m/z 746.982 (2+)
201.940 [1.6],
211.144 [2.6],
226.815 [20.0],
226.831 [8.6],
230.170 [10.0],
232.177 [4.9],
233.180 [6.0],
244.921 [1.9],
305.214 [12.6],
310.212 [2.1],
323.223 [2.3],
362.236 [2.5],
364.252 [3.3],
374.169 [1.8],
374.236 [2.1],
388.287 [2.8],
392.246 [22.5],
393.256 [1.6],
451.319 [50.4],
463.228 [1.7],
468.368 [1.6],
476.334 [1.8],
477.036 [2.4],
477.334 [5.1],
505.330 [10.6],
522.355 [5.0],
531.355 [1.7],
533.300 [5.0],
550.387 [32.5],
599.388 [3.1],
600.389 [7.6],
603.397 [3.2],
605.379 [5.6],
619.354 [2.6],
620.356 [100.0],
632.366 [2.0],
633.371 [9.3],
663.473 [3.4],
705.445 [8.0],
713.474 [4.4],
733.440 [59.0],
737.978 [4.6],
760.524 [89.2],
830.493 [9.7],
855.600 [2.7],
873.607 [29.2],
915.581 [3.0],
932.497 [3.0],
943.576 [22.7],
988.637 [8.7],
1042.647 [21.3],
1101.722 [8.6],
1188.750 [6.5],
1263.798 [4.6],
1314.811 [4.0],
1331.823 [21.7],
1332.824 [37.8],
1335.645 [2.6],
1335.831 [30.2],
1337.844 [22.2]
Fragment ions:
451.319,y1
550.387,y2
663.473,y3
760.524,y4
873.607,y5
988.637,y6
1101.722,y7
392.246,b1
505.330,b2
620.356,b3
733.440,b4
830.493,b5
943.576,b6
1042.647,b7
364.252,a1
477.334,a2
705.445,a4
915.581,a6
737.978,prec-H2O++
211.144,int LP
310.212,int PIV
305.214,cleaved tag
Putative peptide: (+304.21)-SIDLPIVK(+304.21)
Probability: 99%
Alternative assignments: none close
Modified residues: a TMTpro tag on the N-terminus and a TMTpro tag on K8
Formula: C57[13C]14H123N11[15N]4O18
Intensity explained: 66%
Backbone bonds with an ion: 7 of 7
Neutral mass: 1491.949 Da

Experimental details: Biological source: Bdellovibrio bacteriovorus HD100. Recorded for this sample: strain: HD100 and K-12 MG1655; material: cell pellet; genotype: wild type; medium: Ca/HEPES buffer. The digesting enzyme was trypsin. Note that the instrument was Orbitrap Fusion Lumos.